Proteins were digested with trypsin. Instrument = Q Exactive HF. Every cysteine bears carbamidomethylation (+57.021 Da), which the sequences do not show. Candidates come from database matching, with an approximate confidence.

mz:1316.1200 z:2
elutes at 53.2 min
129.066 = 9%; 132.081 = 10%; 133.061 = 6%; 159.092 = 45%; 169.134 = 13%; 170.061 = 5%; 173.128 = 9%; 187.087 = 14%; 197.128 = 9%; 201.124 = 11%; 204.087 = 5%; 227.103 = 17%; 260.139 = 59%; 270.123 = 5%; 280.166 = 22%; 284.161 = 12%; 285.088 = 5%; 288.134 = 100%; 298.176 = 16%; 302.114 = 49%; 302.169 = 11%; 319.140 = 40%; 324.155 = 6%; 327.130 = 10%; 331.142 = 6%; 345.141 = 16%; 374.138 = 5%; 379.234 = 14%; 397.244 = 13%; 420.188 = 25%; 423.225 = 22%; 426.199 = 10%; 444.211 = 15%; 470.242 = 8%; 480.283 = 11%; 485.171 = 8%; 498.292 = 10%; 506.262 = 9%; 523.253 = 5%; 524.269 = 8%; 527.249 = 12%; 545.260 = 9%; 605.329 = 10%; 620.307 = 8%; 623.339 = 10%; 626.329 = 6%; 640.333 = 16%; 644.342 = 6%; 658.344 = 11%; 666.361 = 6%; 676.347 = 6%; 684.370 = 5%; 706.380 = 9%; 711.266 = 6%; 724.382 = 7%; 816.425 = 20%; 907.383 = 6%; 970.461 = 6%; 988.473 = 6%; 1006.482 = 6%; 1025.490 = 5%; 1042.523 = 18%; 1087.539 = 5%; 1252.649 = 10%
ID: SSSTVTLGCLVSSYM(+15.99)PEPVTVTWN [90%]
Mods: oxidation on M15
Mass error: +0.4 ppm
Intensity explained: 50%
Cleavages seen: 8 of 23
Measured neutral mass: 2630.225 Da
Peptide ends: one end was not made by the enzyme
Stretches of unproven order: S1-L7, G8-L10, V11-M15, P16-E17, P18-V19, T20-V21
Assigned peaks: 133.061 [y1] | 159.092 [imm. W] | 280.166 [internal PVT-H2O] | 284.161 [internal TVT-H2O] | 298.176 [internal PVT] | 302.114 [y2-NH3] | 302.169 [internal TVT] | 319.140 [y2] | 324.155 [internal PEP] | 331.142 [internal LGC] | 345.141 [b4-H2O] | 374.138 [internal M(+15.99)PE] | 397.244 [internal PVTV] | 420.188 [y3] | 423.225 [internal PEPV] | 444.211 [b5-H2O] | 485.171 [internal SSYM(+15.99)] | 498.292 [internal PVTVT] | 524.269 [internal PEPVT] | 545.260 [b6-H2O] | 620.307 [y5] | 623.339 [internal PEPVTV] | 658.344 [b7-H2O] | 676.347 [b7] | 684.370 [internal PVTVTW] | 816.425 [y7] | 988.473 [b10-H2O] | 1006.482 [b10] | 1025.490 [y9-NH3] | 1042.523 [y9] | 1087.539 [b11-H2O]